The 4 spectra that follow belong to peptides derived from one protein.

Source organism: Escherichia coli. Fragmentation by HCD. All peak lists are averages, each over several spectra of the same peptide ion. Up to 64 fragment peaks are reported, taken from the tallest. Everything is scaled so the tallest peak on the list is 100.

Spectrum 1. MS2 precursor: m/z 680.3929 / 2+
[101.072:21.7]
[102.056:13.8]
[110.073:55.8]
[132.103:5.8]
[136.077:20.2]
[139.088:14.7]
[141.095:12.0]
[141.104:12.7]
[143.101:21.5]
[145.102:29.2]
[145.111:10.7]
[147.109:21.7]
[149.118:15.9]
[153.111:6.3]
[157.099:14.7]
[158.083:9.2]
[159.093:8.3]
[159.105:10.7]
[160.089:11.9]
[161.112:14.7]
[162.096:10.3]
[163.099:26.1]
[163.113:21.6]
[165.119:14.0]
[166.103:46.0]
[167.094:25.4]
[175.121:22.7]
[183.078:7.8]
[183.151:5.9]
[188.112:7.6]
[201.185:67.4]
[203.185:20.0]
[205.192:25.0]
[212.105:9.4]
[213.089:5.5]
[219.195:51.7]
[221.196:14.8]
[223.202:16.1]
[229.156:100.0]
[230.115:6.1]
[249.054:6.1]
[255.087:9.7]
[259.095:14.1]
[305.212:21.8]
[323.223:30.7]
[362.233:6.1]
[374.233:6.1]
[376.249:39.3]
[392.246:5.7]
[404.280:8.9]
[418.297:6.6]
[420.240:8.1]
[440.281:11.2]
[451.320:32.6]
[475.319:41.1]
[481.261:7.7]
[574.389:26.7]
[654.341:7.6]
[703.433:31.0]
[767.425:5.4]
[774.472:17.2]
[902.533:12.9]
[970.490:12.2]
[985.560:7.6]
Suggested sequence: [+304.2054]-AVVEAQTQPL (high, 99%)
Matched peaks: 101.072 = immonium Q | 102.056 = immonium E | 132.103 = y1 | 229.156 = y2 | 305.212 = tag ion | 376.249 = b1 | 475.319 = b2 | 574.389 = b3 | 703.433 = b4 | 774.472 = b5 | 902.533 = b6 | 985.560 = b7-H2O

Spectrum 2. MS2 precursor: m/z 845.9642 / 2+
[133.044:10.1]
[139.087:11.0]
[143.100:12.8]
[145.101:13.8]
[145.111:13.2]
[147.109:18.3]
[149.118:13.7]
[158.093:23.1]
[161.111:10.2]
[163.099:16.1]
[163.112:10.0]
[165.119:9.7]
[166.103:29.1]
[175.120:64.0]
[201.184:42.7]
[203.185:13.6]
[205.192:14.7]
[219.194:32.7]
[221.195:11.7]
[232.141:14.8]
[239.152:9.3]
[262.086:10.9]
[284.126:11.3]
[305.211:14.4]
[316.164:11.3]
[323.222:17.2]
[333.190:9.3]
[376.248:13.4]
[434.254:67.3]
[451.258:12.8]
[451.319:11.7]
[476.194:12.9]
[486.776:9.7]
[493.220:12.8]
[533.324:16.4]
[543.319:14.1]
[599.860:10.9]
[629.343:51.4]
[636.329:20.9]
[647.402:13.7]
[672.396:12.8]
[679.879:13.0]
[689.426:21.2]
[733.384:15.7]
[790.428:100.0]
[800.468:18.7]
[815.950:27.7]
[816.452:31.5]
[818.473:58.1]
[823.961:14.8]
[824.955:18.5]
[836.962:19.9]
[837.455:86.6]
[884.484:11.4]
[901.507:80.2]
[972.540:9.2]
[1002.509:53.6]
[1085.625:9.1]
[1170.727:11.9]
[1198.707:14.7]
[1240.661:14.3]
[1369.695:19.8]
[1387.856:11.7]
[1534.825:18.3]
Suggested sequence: [+304.2054]-EVRPDAIIC[+57.0215]TGR (high, 99%)
Matched peaks: 133.044 = immonium C(cam) | 158.093 = y1-NH3 | 175.120 = y1 | 232.141 = y2 | 262.086 = internal C[+57.0215]T | 284.126 = internal PDA | 305.211 = tag ion | 316.164 = y3-NH3 | 333.190 = y3 | 434.254 = b1 | 476.194 = y4-NH3 | 486.776 = b6 2+ | 493.220 = y4 | 533.324 = b2 | 543.319 = b7 2+ | 599.860 = b8 2+ | 629.343 = y11 2+ | 672.396 = b3-NH3 | 679.879 = b9 2+ | 689.426 = b3 | 790.428 = y7 | 836.962 = precursor-H2O 2+ | 837.455 = precursor-NH3 2+ | 884.484 = b5-NH3 | 901.507 = b5 | 972.540 = b6 | 1002.509 = y9 | 1085.625 = b7 | 1170.727 = a8 | 1198.707 = b8 | 1240.661 = y11-NH3

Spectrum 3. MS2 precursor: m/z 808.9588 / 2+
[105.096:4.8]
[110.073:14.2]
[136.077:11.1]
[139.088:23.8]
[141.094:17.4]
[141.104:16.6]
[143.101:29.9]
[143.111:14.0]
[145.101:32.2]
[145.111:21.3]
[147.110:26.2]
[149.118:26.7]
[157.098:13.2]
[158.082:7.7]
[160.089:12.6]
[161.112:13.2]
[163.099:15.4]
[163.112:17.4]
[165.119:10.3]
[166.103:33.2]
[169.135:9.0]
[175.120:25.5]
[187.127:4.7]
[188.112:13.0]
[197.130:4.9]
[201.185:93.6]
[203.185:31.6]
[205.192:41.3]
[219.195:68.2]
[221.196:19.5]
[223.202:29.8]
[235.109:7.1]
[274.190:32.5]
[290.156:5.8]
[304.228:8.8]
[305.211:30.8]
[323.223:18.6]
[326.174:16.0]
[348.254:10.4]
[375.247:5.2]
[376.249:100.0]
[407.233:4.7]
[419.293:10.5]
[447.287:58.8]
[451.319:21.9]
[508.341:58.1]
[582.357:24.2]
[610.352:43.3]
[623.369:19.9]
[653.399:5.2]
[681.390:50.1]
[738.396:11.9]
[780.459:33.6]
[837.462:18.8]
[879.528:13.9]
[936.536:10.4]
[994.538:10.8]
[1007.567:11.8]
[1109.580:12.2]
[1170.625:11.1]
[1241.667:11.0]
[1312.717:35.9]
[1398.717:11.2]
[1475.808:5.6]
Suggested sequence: [+304.2054]-AAYAVVDDGK[+304.2054] (high, 99%)
Matched peaks: 136.077 = immonium Y | 305.211 = tag ion | 348.254 = a1 | 376.249 = b1 | 419.293 = a2 | 447.287 = b2 | 451.319 = y1 | 508.341 = y2 | 582.357 = a3 | 610.352 = b3 | 623.369 = y3 | 653.399 = a4 | 681.390 = b4 | 738.396 = y4 | 780.459 = b5 | 837.462 = y5 | 879.528 = b6 | 936.536 = y6 | 1007.567 = y7 | 1109.580 = b8 | 1170.625 = y8 | 1241.667 = y9

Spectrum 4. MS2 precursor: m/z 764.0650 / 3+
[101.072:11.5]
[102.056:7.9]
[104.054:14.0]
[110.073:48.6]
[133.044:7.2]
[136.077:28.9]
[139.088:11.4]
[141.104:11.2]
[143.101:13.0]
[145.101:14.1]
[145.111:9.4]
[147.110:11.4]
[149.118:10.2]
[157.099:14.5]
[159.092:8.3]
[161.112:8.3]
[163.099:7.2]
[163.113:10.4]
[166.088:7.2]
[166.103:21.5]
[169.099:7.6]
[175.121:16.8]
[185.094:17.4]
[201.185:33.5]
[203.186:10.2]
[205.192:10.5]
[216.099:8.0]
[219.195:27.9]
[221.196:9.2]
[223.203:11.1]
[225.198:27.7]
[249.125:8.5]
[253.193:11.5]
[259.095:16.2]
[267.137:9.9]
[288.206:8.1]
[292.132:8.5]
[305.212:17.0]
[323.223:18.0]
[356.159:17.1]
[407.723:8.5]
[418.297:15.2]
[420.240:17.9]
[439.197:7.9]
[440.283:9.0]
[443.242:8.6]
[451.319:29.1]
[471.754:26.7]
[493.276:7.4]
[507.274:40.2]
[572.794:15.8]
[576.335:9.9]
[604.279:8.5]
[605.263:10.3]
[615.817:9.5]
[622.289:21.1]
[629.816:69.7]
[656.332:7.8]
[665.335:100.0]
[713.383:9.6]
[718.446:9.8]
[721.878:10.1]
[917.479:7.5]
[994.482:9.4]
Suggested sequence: [+304.2054]-DGVHTAGAMNALLLPSGNTF (high, 99%)
Matched peaks: 104.054 = immonium M | 110.073 = immonium H | 157.099 = internal GV | 166.088 = y1 | 185.094 = internal PS | 216.099 = internal NT | 249.125 = y2-H2O | 267.137 = y2 | 305.212 = tag ion | 356.159 = internal PSGN | 407.723 = b5 2+ | 420.240 = b1 | 443.242 = b6 2+ | 471.754 = b7 2+ | 507.274 = b8 2+ | 572.794 = b9 2+ | 576.335 = b3 | 604.279 = y6-H2O | 605.263 = y6-NH3 | 622.289 = y6 | 629.816 = b10 2+ | 656.332 = b11-H2O 2+ | 665.335 = b11 2+ | 721.878 = b12 2+

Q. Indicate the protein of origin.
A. NADP-dependent malic enzyme (maeB, P76558).

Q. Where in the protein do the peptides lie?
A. AAYAVVDDGK (238-247), EVRPDAIICTGR (300-311), DGVHTAGAMNALLLPSGNTF (575-594), AVVEAQTQPL (750-759).

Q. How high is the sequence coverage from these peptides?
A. Residues covered: 52; residues in the protein: 759; coverage: 7%.